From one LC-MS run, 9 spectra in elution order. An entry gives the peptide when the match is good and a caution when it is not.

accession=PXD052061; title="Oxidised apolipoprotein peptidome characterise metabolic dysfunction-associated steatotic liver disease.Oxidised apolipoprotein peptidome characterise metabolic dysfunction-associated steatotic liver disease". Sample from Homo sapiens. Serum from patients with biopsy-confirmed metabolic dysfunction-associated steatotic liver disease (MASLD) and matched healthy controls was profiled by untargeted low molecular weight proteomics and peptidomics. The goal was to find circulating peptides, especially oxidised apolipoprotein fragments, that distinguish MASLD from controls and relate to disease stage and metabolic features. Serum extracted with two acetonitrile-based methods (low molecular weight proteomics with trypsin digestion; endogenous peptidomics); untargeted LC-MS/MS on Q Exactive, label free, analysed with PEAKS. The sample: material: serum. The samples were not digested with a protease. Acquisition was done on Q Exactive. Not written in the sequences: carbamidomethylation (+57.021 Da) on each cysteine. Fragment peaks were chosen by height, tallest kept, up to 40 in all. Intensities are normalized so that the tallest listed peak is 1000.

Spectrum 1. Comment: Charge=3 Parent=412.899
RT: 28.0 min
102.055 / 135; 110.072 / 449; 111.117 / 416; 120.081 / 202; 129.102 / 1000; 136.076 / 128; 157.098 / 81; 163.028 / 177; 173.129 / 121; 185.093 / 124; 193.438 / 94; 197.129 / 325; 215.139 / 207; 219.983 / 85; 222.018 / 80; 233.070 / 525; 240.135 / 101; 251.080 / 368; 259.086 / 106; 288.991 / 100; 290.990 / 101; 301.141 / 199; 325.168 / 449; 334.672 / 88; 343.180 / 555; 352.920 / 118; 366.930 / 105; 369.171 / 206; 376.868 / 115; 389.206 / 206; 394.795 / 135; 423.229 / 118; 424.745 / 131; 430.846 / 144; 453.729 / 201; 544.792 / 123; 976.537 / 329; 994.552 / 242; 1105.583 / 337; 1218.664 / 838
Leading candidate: KSSFITALAGEL
How sure: doubtful, 30%
Alternative assignments: TLYQTKIQEL [doubtful, 30%]; none of these [tentative, 40%]
Annotated peaks under the best match: E immonium 102.055, F immonium 120.081, y4 389.206, b8(2+) 424.745, b11-NH3(2+) 544.792, b10 976.537, b11 1105.583

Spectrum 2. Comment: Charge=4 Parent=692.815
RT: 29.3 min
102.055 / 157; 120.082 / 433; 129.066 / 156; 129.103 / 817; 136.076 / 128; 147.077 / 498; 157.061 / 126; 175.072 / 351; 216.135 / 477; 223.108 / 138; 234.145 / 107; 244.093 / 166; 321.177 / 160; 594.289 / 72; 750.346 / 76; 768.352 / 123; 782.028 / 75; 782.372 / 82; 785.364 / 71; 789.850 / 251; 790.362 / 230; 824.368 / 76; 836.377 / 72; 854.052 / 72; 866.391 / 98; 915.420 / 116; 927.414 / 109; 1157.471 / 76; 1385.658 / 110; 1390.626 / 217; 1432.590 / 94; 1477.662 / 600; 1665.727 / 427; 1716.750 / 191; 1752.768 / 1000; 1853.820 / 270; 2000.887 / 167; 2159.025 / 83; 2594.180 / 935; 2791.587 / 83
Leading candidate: unassigned

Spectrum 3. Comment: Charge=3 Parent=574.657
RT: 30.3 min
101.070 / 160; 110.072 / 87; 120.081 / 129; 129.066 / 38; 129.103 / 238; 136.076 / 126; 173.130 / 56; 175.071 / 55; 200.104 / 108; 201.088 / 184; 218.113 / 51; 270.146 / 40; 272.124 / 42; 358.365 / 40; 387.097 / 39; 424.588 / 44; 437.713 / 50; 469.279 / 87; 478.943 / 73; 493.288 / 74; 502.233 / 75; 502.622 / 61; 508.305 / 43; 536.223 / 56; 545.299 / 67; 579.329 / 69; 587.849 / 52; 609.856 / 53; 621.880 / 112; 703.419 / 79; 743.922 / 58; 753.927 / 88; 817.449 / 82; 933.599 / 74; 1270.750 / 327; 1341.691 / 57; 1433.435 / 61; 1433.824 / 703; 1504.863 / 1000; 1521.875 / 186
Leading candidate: SSIKEKTVGRALYAQA
How sure: fairly confident, 90%
PTMs: none
Annotated peaks: Q immonium 101.070, Y immonium 136.076, b2 175.071, y2-H2O 200.104, y2-NH3 201.088, y2 218.113, b3-H2O 270.146, y3-NH3 272.124, y13(3+) 478.943, b5 545.299, b11(2+) 579.329, b14-H2O(2+) 743.922, b12 1270.750, b13 1433.824, b14 1504.863

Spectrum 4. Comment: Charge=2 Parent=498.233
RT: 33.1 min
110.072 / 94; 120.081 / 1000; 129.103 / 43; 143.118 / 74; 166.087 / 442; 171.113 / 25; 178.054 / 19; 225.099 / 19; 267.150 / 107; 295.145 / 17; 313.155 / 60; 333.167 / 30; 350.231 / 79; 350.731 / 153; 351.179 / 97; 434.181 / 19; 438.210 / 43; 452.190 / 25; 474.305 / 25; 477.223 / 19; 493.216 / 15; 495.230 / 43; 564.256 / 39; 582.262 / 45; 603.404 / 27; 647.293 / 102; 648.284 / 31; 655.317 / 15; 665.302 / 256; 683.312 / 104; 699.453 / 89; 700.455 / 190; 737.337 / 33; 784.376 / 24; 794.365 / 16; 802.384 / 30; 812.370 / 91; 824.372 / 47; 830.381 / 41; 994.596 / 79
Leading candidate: NVHSGSTFF
How sure: fairly confident, 95%
PTMs: none
Annotated peaks: H immonium 110.072, F immonium 120.081, y1 166.087, int. HS 225.099, y2-H2O 295.145, y2 313.155, b3-H2O 333.167, b3 351.179, b4 438.210, b5-H2O 477.223, b5 495.230, b6-H2O 564.256, b6 582.262, a7 655.317, b7-H2O 665.302, b7 683.312, a8 802.384, b8-H2O 812.370, b8 830.381

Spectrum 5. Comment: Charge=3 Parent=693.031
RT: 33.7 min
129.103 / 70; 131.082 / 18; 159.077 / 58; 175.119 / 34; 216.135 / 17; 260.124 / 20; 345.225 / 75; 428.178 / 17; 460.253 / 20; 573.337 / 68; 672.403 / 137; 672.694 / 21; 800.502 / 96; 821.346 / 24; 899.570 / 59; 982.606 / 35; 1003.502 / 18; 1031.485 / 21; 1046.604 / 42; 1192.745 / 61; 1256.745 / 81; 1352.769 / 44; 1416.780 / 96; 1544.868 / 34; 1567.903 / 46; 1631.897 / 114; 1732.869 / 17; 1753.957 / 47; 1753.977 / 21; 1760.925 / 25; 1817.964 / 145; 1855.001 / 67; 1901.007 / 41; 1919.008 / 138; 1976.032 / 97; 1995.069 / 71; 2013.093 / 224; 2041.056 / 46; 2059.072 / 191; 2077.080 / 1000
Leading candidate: TGTGESKCPLM(ox)VKVLDAVR
How sure: confident, 99%
PTMs: oxidation on M11
Annotated peaks: a2 131.082, b2 159.077, y1 175.119, int. SK 216.135, b3 260.124, y3 345.225, b5-H2O 428.178, y4 460.253, y5 573.337, y6 672.403, y7 800.502, b8 821.346, y8 899.570, y9-CH4SO 982.606, b10 1031.485, y9 1046.604, y11-CH4SO 1192.745, y11 1256.745, y12-CH4SO 1352.769, y12 1416.780, y13 1544.868, y14-CH4SO 1567.903, y14 1631.897, b16 1732.869, y16-CH4SO 1753.957, y15 1760.925, y16 1817.964, y17-H2O 1901.007, y17 1919.008, y18 1976.032, precursor 2077.080

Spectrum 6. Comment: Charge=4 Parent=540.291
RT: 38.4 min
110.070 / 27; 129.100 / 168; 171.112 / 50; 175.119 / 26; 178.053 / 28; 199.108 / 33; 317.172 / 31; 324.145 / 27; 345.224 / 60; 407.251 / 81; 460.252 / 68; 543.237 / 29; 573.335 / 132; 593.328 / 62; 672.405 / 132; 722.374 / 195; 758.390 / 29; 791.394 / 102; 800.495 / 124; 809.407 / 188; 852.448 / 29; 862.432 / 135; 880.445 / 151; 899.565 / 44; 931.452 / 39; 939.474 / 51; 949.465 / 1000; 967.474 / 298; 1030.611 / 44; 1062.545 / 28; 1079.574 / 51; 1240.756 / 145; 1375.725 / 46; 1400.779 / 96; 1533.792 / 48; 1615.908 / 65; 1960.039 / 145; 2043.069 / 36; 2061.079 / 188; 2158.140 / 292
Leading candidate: PTGTGESKCPLMVKVLDAVR
How sure: confident, 99%
PTMs: only the fixed ones
Annotated peaks: a2 171.112, y1 175.119, b2 199.108, y3 345.224, y4 460.252, b6 543.237, y5 573.335, y6 672.405, y7 800.495, y8 899.565, y9 1030.611, precursor(2+) 1079.574, y11 1240.756, y12 1400.779, y14 1615.908, y18 1960.039, y19-H2O 2043.069, y19 2061.079, precursor 2158.140

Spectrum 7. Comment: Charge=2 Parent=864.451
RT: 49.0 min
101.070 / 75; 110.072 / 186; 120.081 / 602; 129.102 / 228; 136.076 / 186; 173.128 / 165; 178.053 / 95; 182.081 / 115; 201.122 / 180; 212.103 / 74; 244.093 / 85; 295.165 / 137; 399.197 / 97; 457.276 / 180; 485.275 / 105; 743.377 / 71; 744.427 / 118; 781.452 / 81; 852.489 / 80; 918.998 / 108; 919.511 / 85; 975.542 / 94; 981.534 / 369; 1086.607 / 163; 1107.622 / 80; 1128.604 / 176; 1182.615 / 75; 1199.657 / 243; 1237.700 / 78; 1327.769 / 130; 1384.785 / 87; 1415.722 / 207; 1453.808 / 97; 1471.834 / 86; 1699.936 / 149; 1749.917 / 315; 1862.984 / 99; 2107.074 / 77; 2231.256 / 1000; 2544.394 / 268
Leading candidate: NKITPNLAEFAFSLY
How sure: confident, 99%
PTMs: none
Annotated peaks: F immonium 120.081, Y immonium 136.076, y1 182.081, y2 295.165, b4 457.276, b7 781.452, b8 852.489, b9 981.534, b10 1128.604, b11-NH3 1182.615, b13-H2O 1415.722

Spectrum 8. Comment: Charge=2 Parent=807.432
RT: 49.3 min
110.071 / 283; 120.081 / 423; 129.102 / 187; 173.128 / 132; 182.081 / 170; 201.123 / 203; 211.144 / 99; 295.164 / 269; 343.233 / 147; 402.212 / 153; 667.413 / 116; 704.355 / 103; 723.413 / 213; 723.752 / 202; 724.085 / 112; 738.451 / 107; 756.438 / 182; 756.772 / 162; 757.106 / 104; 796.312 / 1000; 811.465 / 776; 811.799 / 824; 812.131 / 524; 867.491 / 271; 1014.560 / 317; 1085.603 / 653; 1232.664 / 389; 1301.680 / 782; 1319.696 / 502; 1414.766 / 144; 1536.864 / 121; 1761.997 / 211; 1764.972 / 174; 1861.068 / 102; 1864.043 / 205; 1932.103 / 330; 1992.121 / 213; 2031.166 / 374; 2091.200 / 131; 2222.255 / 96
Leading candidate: KITPNLAEFAFSLY
How sure: confident, 99%
PTMs: none
Annotated peaks: F immonium 120.081, y1 182.081, y2 295.164, b3 343.233, b6 667.413, b7 738.451, b8 867.491, b9 1014.560, b10 1085.603, b11 1232.664, b12-H2O 1301.680, b12 1319.696, b13-H2O 1414.766

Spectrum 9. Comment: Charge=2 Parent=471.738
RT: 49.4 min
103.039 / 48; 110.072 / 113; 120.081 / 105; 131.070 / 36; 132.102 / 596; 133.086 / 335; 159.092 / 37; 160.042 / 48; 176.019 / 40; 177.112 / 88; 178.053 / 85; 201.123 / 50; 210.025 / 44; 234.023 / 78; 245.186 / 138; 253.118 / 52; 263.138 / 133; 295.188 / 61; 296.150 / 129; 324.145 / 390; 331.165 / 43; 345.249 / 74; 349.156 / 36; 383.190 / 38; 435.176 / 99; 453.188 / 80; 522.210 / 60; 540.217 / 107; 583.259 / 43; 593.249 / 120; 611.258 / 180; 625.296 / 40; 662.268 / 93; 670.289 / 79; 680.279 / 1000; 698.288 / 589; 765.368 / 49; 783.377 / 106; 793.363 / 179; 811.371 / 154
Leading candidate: HWESASLL
How sure: fairly confident, 95%
PTMs: none
Annotated peaks: H immonium 110.072, y1 132.102, W immonium 159.092, int. SL 201.123, y2 245.186, a2 296.150, b2 324.145, b3-H2O 435.176, b3 453.188, b4-H2O 522.210, b4 540.217, a5 583.259, b5-H2O 593.249, b5 611.258, a6 670.289, b6-H2O 680.279, b6 698.288, a7 783.377, b7-H2O 793.363, b7 811.371